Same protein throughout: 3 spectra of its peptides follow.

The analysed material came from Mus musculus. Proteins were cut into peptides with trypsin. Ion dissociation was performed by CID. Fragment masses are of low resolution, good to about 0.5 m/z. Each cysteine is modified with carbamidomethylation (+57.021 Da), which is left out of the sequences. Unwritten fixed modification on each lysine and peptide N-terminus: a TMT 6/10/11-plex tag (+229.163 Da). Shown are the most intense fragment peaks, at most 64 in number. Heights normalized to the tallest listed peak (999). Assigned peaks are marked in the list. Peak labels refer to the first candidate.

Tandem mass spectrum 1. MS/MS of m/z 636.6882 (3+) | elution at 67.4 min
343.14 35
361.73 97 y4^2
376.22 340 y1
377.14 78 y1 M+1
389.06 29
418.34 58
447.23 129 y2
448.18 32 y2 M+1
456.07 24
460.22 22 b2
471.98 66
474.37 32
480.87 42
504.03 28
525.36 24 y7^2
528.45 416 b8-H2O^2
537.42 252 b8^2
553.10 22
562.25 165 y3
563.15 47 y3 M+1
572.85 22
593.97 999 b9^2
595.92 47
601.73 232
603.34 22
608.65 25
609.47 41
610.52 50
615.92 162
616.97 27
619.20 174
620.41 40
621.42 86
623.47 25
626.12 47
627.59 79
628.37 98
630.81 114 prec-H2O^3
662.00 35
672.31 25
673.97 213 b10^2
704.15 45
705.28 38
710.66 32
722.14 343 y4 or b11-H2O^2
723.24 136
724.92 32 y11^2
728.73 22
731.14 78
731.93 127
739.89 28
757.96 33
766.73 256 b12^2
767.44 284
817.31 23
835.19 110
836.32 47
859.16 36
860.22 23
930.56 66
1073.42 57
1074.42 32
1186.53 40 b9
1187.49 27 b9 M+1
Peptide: TEQGTLTLLCDAK, near certain, 99%

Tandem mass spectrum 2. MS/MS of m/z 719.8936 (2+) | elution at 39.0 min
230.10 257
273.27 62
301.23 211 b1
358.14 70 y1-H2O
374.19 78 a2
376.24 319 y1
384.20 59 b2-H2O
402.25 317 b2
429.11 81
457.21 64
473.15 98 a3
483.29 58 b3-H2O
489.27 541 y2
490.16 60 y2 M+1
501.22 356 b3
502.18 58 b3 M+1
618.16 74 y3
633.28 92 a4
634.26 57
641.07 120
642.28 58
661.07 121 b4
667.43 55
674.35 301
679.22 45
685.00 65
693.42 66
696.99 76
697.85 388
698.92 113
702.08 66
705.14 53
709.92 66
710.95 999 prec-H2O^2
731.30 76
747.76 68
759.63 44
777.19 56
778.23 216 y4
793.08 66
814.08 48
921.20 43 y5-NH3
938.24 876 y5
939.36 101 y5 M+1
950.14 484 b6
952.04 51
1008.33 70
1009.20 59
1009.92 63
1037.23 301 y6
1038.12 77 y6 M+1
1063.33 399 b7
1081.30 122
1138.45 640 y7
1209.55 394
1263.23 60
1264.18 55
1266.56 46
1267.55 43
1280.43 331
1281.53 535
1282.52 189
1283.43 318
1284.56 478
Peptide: ATVCCELK, near certain, 99%

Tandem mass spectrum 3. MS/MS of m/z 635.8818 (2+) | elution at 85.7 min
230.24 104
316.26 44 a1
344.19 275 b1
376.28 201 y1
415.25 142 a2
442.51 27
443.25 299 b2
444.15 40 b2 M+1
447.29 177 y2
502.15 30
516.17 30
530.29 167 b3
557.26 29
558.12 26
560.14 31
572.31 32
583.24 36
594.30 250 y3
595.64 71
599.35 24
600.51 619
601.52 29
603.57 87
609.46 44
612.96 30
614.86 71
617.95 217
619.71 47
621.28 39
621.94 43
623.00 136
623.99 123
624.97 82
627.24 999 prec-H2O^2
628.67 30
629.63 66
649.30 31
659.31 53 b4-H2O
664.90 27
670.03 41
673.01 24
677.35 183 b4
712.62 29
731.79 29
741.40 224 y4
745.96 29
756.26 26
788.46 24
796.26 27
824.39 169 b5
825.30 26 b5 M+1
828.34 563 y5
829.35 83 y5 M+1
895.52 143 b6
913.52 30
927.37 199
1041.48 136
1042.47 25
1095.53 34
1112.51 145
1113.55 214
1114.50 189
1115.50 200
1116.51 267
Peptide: NVSFFAK, near certain, 99%

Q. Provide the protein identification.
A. Elongator complex protein 6 (Elp6, Q8BK75).

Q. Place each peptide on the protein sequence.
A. TEQGTLTLLCDAK (16-28), ATVCCELK (168-175), NVSFFAK (253-259).

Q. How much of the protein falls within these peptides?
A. Out of 266 residues, 28; that is 11%.